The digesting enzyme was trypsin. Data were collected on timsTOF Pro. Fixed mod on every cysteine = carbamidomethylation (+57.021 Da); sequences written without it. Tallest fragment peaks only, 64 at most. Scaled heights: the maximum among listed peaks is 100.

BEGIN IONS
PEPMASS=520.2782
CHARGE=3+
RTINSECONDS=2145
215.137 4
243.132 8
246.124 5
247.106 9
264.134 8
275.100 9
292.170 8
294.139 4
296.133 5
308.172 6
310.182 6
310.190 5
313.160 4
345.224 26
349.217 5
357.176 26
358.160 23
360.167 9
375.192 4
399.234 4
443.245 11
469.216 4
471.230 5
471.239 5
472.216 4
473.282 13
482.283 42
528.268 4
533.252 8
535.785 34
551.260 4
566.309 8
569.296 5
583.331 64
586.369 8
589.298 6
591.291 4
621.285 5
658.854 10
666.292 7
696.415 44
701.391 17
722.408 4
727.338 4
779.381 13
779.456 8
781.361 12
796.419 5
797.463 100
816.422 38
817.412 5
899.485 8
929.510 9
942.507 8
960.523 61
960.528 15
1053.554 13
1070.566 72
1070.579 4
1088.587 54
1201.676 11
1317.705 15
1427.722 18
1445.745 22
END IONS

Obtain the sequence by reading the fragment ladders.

Neutral precursor mass: 1557.813 Da, from m/z 520.2782 at charge 3+.

The y series is read from the C-terminus and starts from water plus a proton (19.018):
y? 345.224: +326.206 = a stretch that the mass alone does not identify
y? 482.283: +137.059 = H
y? 583.331: +101.048 = T
y? 696.415: +113.084 = L/I
y? 797.463: +101.048 = T
y? 960.528: +163.065 = Y
y? 1088.587: +128.059 = Q
y? 1201.676: +113.089 = L/I
y? 1445.745: +244.069 = a gap, perhaps D + E, or M(+15.99) + P
How far from the last y ion to MH+? 113.08 = L/I

b series | from N-terminus | start H+ (1.007):
b2 243.132: +242.125 = a gap, perhaps E + L/I, or K + N
b3 358.160: +115.028 = D
b4 471.239: +113.079 = L/I

b 243.132 plus y 1445.745 differs from the neutral mass plus two protons by 129.05 = E

The steps fix LEDLQYTLTH(326.206 Da), where a mass stands for residues that they leave open. Any L could be I.

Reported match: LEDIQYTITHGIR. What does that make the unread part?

326.206: GIR, 326.207 by calculation
Calculated mass 1557.815 Da; observed 1557.813 Da.

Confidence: very high, 99%
Assignments:
y7 797.463
y5 583.331
y9 1088.587
y6 696.415
y4 482.283
y9-H2O^2 535.785
internal-DIQ 357.176
y3 345.224
b3 358.160
y12 1445.745
y12-H2O 1427.722
y8 960.528
y10 1201.676
y11^2 658.854
y7-H2O 779.456
y5^2 292.170
y8-H2O 942.507
y5-NH3 566.309
b2 243.132
internal-HGI 308.172
b4 471.239
internal-THG 296.133
a2 215.137
y9-H2O 1070.579
y7^2 399.234